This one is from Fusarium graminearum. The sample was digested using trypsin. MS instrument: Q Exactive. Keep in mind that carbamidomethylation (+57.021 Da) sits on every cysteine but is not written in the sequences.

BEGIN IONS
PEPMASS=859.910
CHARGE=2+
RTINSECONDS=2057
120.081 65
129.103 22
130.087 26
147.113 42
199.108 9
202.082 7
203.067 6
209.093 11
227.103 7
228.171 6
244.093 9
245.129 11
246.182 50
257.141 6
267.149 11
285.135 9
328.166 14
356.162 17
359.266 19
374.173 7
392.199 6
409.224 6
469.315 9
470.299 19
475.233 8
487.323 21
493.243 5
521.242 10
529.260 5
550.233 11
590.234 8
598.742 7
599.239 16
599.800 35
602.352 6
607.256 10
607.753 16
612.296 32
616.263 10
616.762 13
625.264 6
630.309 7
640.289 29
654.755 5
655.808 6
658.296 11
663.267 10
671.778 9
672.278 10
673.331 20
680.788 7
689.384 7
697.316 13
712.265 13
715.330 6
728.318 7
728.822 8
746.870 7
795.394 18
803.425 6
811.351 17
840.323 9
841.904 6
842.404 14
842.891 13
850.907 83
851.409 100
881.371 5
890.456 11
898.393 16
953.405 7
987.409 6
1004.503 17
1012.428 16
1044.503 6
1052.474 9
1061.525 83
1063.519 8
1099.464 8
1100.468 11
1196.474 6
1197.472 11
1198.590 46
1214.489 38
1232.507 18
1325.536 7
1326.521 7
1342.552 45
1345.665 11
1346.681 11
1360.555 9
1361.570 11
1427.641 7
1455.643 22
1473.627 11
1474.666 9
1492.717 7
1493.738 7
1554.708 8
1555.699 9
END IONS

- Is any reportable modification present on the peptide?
  No.

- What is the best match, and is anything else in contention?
  EPFFHGNSNSDQLVK
P(correct): 0.99

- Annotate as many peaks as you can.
  851.409 = prec-NH3^2, 850.907 = prec-H2O^2, 1061.525 = y10, 120.081 = Imm-F, 246.182 = y2, 1198.590 = y11, 1342.552 = b12-H2O, 147.113 = y1, 1214.489 = b11-H2O, 599.800 = y11^2, 640.289 = b5-H2O, 130.087 = y1-NH3, 129.103 = y1-H2O, 1455.643 = b13-H2O, 487.323 = y4, 673.331 = y12^2, 470.299 = y4-NH3, 359.266 = y3, 1232.507 = b11, 795.394 = y14^2, 1004.503 = y9, 356.162 = b3-H2O, 811.351 = b7-H2O, 1012.428 = b9-H2O, 898.393 = b8-H2O, 607.753 = b11-H2O^2, 697.316 = b6-H2O, 616.762 = b11^2, 890.456 = y8, 550.233 = b10-H2O^2, 1473.627 = b13, 1345.665 = y12, 658.296 = b5, 209.093 = b2-H2O, 1100.468 = b10-H2O 13C, 245.129 = internal PF, 672.278 = b12-NH3^2, 521.242 = b4, 671.778 = b12-H2O^2, 1360.555 = b12, 1555.699 = b14-NH3, 469.315 = y4-H2O, 244.093 = internal DQ, 199.108 = a2, 285.135 = internal FH, 1099.464 = b10-H2O, 1554.708 = b14-H2O, 728.822 = b13-NH3^2, 630.309 = a5, 227.103 = b2, 689.384 = y6, 680.788 = b12^2, 202.082 = internal NS, 374.173 = b3, 1492.717 = y13, 728.318 = b13-H2O^2, 746.870 = y13^2, 257.141 = internal FH-CO, 203.067 = internal SD, 1044.503 = y10-NH3, 715.330 = b6, 803.425 = y7, 602.352 = y5, 228.171 = y2-H2O, 392.199 = internal PFF, 529.260 = internal PFFH, 493.243 = a4

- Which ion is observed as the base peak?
  Peak at m/z 851.409, assigned prec-NH3^2: the whole peptide after loss of ammonia.

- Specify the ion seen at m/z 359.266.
  Identity of m/z 359.266: y3 - the last 3 residues (LVK), charge 1+.

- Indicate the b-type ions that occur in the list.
  b2, b3, b4, b5, b6, b11, b12 and b13.

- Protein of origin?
  Casein kinase II subunit alpha (FUG_LOCUS541953, A0A4E9EKC2, Gibberella zeae), residues 223 to 237 (other genes whose proteins hold it: 1).